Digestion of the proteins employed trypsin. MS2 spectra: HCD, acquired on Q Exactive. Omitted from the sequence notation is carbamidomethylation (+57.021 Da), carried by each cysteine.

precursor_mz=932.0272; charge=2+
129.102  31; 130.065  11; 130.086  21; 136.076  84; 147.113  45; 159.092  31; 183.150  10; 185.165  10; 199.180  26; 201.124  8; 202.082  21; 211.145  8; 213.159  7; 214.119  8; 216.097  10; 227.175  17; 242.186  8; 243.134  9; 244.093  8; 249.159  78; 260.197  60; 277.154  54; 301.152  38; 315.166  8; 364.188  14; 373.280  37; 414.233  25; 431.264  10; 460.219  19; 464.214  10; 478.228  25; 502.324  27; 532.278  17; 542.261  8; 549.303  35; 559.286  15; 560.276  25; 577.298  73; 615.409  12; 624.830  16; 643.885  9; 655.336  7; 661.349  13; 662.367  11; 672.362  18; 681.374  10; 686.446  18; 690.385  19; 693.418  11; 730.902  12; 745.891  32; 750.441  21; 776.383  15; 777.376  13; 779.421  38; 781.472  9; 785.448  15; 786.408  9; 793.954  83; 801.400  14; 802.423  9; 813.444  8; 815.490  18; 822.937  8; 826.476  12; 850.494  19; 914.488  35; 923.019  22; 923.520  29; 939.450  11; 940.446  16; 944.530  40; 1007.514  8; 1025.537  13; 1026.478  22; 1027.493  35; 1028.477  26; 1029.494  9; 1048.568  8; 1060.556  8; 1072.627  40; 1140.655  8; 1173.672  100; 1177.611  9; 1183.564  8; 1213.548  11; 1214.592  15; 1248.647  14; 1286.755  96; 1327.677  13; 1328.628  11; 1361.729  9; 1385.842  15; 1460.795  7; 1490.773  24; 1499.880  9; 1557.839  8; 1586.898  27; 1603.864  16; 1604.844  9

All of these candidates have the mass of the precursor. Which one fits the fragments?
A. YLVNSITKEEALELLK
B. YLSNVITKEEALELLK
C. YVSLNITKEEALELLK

B
Matched b and y fragment ions: 28 for A, 34 for B and 25 for C.

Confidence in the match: 99%
Peak annotations:
y10	1173.67
y11	1286.76
imm. Y	136.08
y14++	793.95
a2	249.16
b5	577.30
y2	260.20
b2	277.15
y1	147.11
y9	1072.63
y8	944.53
int. SNV	301.15
y3	373.28
a5	549.30
b13++	745.89
y1-H2O	129.10
precursor-NH3++	923.52
y14	1586.90
y4	502.32
int. LL-CO	199.18
int. LSNV	414.23
b4	478.23
b5-NH3	560.28
b13	1490.77
precursor-H2O++	923.02
y13++	750.44
y1-NH3	130.09
int. SN	202.08
b4-H2O	460.22
b6	690.39
y15++	850.49
y7	815.49
y6	686.45
int. LL	227.18
b14	1603.86
b11++	624.83
y12	1385.84
b5-H2O	559.29
y14-NH3++	785.45
b3	364.19
b11	1248.65
y5	615.41
y12++	693.42
int. VI-CO	185.17
b12++	681.37
b10	1177.61
y11++	643.89
y13	1499.88
int. LE	243.13
b14++	802.42
b12	1361.73
int. NV	214.12
int. LS	201.12
int. LSN	315.17
y2-H2O	242.19
b9	1048.57
int. VI	213.16